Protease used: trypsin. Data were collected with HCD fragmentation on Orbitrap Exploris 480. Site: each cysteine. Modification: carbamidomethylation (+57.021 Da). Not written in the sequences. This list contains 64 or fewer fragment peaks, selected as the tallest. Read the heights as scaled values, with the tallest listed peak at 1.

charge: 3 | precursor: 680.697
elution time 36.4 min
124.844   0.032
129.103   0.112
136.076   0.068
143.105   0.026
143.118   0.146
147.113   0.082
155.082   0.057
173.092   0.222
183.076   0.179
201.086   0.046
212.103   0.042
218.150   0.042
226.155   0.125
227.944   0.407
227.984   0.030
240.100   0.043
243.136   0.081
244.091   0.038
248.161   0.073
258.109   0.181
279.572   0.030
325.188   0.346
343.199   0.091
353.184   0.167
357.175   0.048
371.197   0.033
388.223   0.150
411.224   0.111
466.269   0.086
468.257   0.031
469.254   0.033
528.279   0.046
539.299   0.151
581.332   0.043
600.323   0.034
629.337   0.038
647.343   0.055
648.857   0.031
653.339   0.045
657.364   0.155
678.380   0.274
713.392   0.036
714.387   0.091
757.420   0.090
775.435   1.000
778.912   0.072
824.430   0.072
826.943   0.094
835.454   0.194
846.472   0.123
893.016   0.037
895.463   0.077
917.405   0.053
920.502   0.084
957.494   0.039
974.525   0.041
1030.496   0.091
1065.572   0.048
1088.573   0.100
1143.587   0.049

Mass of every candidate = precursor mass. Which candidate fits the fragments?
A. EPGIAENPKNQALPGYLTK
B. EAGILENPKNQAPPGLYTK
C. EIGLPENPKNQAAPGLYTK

B
Per candidate, the matched b and y ions number 4 for A, 19 for B and 6 for C.

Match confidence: high
Assignments:
- 775.44: y_7
- 678.38: y_6
- 173.09: a_2
- 835.45: y_15 2+
- 258.11: b_3
- 183.08: b_2-H2O
- 353.18: b_4-H2O
- 657.36: y_12 2+
- 539.30: internal PKNQA
- 388.22: y_7 2+
- 226.16: internal PK
- 846.47: y_8
- 129.10: y_1-H2O
- 411.22: y_3
- 1088.57: y_10
- 826.94: y_15-NH3 2+
- 343.20: a_4
- 714.39: y_13 2+
- 757.42: y_7-H2O
- 466.27: b_5-H2O
- 920.50: y_17 2+
- 147.11: y_1
- 243.14: internal LE
- 248.16: y_2
- 778.91: y_14 2+
- 824.43: b_8
- 136.08: imm Y
- 155.08: internal PG
- 357.18: internal LEN
- 201.09: b_2
- 528.28: internal PPGLY
- 581.33: y_5
- 240.10: b_3-H2O
- 212.10: internal NP
- 974.53: y_9
- 957.49: y_9-NH3
- 600.32: y_11-NH3 2+
- 371.20: b_4
- 468.26: internal PKNQ
- 648.86: y_12-NH3 2+